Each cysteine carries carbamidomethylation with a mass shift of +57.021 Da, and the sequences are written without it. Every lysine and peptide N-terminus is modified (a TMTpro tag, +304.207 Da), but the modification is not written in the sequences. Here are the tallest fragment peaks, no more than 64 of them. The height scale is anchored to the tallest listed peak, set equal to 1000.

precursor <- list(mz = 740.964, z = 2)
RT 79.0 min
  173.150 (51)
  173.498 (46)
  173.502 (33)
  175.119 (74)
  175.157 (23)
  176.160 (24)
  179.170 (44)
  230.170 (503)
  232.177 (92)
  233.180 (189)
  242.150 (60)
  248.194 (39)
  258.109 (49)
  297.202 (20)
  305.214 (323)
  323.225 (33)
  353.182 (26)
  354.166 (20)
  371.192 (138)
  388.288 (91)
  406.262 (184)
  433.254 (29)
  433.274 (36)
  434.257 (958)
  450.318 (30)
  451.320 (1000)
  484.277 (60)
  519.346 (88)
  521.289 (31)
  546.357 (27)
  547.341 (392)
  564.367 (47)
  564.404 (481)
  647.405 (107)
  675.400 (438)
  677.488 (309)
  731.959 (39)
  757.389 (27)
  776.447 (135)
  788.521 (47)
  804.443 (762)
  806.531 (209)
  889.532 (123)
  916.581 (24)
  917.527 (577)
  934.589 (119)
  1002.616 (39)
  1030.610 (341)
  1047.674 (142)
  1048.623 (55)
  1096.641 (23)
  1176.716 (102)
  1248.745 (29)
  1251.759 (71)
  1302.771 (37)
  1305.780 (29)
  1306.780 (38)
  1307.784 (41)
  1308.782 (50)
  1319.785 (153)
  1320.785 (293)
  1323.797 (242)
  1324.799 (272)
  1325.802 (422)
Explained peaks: 451.320 is y1 +K, 564.404 is y2 +L, 677.488 is y3 +L, 806.531 is y4 +E, 934.589 is y5 +Q, 1047.674 is y6 +L, 434.257 is b1 +E, 547.341 is b2 +L, 675.400 is b3 +Q, 804.443 is b4 +E, 917.527 is b5 +L, 1030.610 is b6 +L, 788.521 is y4-H2O, 916.581 is y5-H2O, 406.262 is a1, 519.346 is a2, 647.405 is a3, 776.447 is a4, 889.532 is a5, 1002.616 is a6, 731.959 is precursor-H2O^2+, 242.150 is LQ internal, 258.109 is QE internal, 353.182 is LQE-H2O internal, 371.192 is LQE internal, 484.277 is LQEL internal, 305.214 is cleaved tag
Possible sequences: {"ELQELLK": 0.90, "EIQELIK": 0.10}
The sequence fits with Ile and with Leu.
Matched intensity: 68%; Bonds covered: 6 of 6; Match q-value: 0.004; Neutral mass: 1479.913 Da; Order taken from the database: none

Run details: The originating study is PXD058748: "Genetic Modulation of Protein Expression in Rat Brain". The origin of the sample is Rattus norvegicus. Experimental condition: material: whole brain. The proteins underwent trypsin digestion. The fragmentation method was HCD, and the measurements were made on Orbitrap Fusion.